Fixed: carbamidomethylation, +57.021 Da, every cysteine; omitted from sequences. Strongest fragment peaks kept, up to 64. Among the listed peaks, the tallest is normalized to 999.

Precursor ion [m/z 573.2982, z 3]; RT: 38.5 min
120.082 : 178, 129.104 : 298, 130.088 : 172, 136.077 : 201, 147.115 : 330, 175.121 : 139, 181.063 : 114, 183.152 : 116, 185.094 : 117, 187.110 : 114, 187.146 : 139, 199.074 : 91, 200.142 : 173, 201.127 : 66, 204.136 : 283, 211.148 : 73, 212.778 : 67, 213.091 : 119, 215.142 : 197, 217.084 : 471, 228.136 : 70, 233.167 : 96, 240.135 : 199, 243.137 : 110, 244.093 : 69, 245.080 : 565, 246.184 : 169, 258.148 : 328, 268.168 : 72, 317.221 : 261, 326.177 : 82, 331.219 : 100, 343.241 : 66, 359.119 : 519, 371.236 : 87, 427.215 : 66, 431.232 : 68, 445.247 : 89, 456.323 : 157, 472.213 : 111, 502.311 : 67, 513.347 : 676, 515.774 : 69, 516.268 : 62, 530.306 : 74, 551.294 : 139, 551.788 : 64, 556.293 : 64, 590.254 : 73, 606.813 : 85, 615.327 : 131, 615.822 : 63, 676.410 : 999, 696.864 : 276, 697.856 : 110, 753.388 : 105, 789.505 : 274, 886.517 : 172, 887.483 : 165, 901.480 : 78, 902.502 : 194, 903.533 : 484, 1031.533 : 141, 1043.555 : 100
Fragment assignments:
175.121,y1 +R
331.219,y2 +R
515.774,y9^2+
551.294,y10^2+ +A
615.327,y11^2+ +Q
696.864,y12^2+ +Y
753.388,y13^2+ +I
213.091,b2 +DP
326.177,b3 +I
606.813,y11-17^2+
185.094,a2
136.077,immonium Y
Suggested sequence: DPIYQAGLADDIDRR
How sure: fairly high
PTMs: none
Calculated monoisotopic mass: 1716.8431 Da
Mass error: +17.2 ppm
Share of listed intensity explained: 14%
Bonds covered: 7 of 14
Neutral mass: 1716.873 Da

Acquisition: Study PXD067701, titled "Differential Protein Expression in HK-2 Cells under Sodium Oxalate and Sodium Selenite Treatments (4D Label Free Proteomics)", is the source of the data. Sample: Homo sapiens. Experimental condition: strain: HK-2; material: cells; treatment: sodium oxalate. Protein cleavage by trypsin. Fragmentation by HCD; spectra measured on Q Exactive.